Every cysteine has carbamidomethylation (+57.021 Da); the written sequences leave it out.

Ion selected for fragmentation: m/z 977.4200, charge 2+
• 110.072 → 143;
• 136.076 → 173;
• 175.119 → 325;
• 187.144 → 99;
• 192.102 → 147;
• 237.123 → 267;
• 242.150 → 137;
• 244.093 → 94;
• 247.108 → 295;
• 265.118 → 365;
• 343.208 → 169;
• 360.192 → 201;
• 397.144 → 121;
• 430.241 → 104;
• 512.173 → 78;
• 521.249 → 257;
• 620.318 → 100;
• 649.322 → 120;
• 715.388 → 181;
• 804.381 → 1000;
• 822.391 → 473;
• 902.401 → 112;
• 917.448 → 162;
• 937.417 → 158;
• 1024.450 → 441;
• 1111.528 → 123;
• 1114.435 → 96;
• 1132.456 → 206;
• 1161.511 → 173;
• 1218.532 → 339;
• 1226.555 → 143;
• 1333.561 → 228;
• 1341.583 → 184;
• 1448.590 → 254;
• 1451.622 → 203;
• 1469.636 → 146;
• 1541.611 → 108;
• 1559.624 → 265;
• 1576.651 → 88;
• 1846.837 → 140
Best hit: YTIQDDGHSDW(ox)VSCVR (90%)
Chemical formula: C82H120N24O30S; Monoisotopic mass: 1952.8323 Da; Precursor error: -3.5 ppm; Backbone bonds with an ion: 12 of 15; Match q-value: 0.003; Organism: Spodoptera frugiperda; Measured neutral mass: 1952.825 Da; Residues whose order the peaks leave open: Y1-T2, S13-V15
Fragment ions:
- Imm-H, 110.072
- Imm-Y, 136.076
- y1, 175.119
- a2, 237.123
- internal IQ, 242.150
- internal QD, 244.093
- b2-H2O, 247.108
- b2, 265.118
- b3-H2O, 360.192
- internal DGHS, 397.144
- y4, 521.249
- y5, 620.318
- y6-H2O, 804.381
- y6, 822.391
- y7, 937.417
- y8, 1024.450
- b10-H2O, 1114.435
- b10, 1132.456
- y9, 1161.511
- y10, 1218.532
- y11, 1333.561
- y12, 1448.590
- y13-NH3, 1559.624
- y13, 1576.651

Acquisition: Species listed for the study: Spodoptera frugiperda and Trichoplusia ni. Recorded for this sample: strain: Sf21; material: cells; extract: tryptic peptides, high pH reversed-phase prefractionated; method: MaxQuant Andromeda peak list, HCD FTMS. Digestion enzyme: trypsin. The software merged each recognised isotope cluster into one peak at charge 1.